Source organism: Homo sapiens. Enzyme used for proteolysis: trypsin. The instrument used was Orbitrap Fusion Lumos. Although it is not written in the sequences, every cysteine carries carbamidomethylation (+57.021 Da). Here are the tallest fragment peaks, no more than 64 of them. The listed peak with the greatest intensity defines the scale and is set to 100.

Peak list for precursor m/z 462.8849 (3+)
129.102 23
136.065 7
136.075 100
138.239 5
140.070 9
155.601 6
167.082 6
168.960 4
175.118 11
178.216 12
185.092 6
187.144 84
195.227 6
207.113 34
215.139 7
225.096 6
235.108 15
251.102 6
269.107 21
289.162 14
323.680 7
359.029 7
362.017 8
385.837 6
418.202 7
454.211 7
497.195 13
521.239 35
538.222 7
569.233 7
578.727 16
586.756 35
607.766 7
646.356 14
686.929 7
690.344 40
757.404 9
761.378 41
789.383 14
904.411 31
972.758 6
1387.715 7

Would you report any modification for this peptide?
The answer is no.

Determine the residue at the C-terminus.
R, that is, arginine.

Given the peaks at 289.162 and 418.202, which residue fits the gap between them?
The gap equals 129.040 and corresponds to glutamate (E), which has a residue mass of 129.043.

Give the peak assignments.
175.12: y1 +R, 289.16: y2 +N, 418.20: y3 +E, 789.38: y6 +ENK, 904.41: y7 +D, 521.24: y8 2+ +H, 586.76: y9 2+ +M, 215.14: b2 +TI, 187.14: a2

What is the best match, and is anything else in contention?
- TIMHDENKENR, probability 99%

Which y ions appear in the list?
y1, y2, y3, y6, y7, y8 and y9.

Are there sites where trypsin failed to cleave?
1 missed, following K8.

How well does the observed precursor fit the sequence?
theoretical_mz=462.8859; error=-2.1 ppm.

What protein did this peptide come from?
Dedicator of cytokinesis protein 1 (DOCK1, Q14185), residues 1186 to 1196.